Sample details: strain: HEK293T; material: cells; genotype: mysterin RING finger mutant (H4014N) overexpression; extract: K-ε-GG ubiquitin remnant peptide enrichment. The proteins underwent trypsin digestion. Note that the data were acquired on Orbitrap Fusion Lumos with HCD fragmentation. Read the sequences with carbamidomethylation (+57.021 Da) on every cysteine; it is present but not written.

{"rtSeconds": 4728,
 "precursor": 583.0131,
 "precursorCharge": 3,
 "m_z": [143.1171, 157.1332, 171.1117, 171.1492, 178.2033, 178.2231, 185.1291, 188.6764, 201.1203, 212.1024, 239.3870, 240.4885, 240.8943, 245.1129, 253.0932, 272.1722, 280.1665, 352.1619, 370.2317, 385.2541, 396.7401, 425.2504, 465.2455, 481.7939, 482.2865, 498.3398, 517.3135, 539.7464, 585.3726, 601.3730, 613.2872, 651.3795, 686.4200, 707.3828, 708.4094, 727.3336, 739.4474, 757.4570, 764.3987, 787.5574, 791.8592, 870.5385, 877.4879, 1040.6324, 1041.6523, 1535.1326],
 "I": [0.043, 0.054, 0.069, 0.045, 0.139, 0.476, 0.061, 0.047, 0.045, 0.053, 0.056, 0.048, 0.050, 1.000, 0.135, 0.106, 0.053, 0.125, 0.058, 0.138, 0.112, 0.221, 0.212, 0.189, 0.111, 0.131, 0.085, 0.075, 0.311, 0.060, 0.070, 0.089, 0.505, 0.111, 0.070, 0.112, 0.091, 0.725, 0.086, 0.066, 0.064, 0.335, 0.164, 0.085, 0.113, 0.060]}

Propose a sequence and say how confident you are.
HDVIK(+114.04)GLLATSLLPR - 0.99

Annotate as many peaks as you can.
143.1171	internal-GL-CO
157.1332	internal-LA-CO
171.1117	internal-GL
185.1291	internal-LA
253.0932	b2
272.1722	y2
352.1619	b3
385.2541	y3
465.2455	b4
498.3398	y4
585.3726	y5
686.4200	y6
707.3828	b5
739.4474	y7-H2O
757.4570	y7
764.3987	b6
870.5385	y8
877.4879	b7

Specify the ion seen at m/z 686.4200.
Assignment for m/z 686.4200: y6, i.e. the last 6 residues (TSLLPR), charge 1+.